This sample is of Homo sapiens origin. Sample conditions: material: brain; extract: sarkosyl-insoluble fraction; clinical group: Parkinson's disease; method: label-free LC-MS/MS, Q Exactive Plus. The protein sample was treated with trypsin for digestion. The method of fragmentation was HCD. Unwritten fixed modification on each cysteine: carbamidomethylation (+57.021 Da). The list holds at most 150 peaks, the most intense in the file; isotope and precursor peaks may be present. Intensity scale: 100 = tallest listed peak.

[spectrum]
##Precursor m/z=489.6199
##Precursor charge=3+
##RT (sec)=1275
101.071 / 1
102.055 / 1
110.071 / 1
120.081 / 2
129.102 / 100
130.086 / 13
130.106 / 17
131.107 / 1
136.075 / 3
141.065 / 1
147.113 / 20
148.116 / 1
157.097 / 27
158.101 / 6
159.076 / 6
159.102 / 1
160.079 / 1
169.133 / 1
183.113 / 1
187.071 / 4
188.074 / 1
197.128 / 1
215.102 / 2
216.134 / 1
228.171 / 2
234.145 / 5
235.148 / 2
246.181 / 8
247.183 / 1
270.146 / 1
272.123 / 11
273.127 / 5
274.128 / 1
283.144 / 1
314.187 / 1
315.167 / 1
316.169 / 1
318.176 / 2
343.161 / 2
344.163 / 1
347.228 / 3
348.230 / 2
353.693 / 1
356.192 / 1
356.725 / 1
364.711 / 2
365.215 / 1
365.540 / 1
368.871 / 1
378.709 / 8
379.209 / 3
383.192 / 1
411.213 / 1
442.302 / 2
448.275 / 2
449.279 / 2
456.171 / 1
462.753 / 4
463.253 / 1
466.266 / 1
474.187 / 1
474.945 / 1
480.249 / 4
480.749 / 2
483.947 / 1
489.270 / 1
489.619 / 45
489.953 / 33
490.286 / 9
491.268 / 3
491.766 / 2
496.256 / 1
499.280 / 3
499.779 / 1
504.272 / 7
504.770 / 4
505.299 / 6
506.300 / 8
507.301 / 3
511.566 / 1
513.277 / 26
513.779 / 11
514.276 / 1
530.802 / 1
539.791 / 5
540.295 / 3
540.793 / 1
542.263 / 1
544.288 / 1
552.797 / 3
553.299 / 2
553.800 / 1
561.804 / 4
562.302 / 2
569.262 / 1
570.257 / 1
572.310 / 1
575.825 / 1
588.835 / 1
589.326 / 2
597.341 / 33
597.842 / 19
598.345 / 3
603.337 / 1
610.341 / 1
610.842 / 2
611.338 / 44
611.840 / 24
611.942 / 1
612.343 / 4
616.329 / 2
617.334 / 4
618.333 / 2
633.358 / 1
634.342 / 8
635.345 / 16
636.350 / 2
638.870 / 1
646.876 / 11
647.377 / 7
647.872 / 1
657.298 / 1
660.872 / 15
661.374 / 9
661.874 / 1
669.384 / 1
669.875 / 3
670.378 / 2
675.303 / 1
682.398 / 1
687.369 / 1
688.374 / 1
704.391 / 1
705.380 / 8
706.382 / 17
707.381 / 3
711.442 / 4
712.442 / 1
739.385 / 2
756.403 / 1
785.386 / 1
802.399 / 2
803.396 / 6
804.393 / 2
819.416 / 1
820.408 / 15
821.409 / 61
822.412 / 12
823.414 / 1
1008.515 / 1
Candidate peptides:
1. SGVRRAEPATPVVK (prob. 0.90)
Modified residues: none
Chemical formula: C63H111N21O19
Calculated monoisotopic mass: 1465.8365 Da
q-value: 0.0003
Species: Homo sapiens
Precursor neutral mass: 1465.838 Da
Fragment assignments:
129.102 y1-H2O+
489.619 precursor+++
611.338 b12++
489.953 precursor+++ iso1
513.277 b10++
611.840 b12++ iso1
147.113 y1+
130.106 y1-H2O+ iso1
660.872 b13++
130.086 y1-NH3+
513.779 b10++ iso1
661.374 b13++ iso1
490.286 precursor+++ iso2
246.181 y2+
378.709 b7++
504.272 b10-H2O++
504.770 b10-H2O++ iso1
561.804 b11++
462.753 b9++
612.343 b12++ iso2
711.442 y7+
552.797 b11-H2O++
379.209 b7++ iso1
562.302 b11++ iso1
442.302 y4+
553.299 b11-H2O++ iso1
228.171 y2-H2O+
739.385 b7-NH3+
148.116 y1+ iso1
463.253 b9++ iso1
483.947 precursor-NH3+++
514.276 b10++ iso2
661.874 b13++ iso2
216.134 a3+
712.442 y7+ iso1
553.800 b11-H2O++ iso2
1008.515 b10-NH3+
270.146 PAT internal
247.183 y2+ iso1
102.055 E immonium
756.403 b7+
466.266 PATPV internal
314.187 b6++
610.341 b6-NH3+
Likely interfering peptide: GVDAQGTLSK, 2+, precursor 488.26. Ions: b2+ 157.097, y2+ 234.145, b3+ 272.123, b4+ 343.161, y3+ 347.228, y4+ 448.275, y5+ 505.299, y6+ 633.358, y7+ 704.391, y8+ 819.416